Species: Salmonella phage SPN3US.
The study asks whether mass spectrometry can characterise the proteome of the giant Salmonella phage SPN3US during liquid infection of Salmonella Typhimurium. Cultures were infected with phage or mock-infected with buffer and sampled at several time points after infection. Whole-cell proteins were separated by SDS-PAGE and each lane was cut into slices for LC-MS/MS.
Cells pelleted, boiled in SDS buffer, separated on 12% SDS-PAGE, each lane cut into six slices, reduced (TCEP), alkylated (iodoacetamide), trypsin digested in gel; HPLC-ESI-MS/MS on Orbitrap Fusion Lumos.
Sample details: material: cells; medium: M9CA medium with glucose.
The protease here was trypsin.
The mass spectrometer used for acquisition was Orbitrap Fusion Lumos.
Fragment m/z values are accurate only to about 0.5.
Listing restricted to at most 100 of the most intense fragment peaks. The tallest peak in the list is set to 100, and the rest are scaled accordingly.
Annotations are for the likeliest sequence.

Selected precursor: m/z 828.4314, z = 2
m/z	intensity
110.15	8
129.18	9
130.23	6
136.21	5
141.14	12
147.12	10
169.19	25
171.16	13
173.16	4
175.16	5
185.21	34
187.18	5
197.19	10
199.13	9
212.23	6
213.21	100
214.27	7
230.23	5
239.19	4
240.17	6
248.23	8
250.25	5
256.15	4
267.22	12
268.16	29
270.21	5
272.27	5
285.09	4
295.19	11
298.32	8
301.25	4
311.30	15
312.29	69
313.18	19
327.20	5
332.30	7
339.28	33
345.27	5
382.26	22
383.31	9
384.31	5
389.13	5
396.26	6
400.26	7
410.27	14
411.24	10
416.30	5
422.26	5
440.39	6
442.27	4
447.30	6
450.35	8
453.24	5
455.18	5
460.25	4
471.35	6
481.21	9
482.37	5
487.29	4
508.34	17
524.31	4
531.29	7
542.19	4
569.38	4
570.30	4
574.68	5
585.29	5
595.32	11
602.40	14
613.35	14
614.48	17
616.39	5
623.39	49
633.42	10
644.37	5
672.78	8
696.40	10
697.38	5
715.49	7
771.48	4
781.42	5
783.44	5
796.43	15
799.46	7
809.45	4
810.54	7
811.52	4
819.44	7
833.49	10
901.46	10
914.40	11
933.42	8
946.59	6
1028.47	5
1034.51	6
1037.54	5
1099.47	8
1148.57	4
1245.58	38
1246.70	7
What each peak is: y_1 +K at 147.12, y_3 +NA at 332.30, y_4 +D at 447.30, y_5 +W at 633.42, y_6 +Y at 796.43, y_7 +H at 933.42, y_8 +T at 1034.51, y_9 +N at 1148.57, y_10 +P at 1245.58, y_10 2+ at 623.39, b_2 +LV at 213.21, b_3 +V at 312.29, b_5 +VP at 508.34, y_1-H2O at 129.18, y_5-NH3 at 616.39, y_10-H2O 2+ at 614.48, a_2 at 185.21, immonium H at 110.15, immonium Y at 136.21, y_10 iso1 at 1246.70
Peptide: LVVVPNTHYWDNAK, 99%
Modifications: none; Elemental formula: C77H114N20O21; Theoretical neutral mass: 1654.8467 Da; Precursor mass error: +0.9 ppm; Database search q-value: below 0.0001; Stretches of unproven order: L1-V2, N12-A13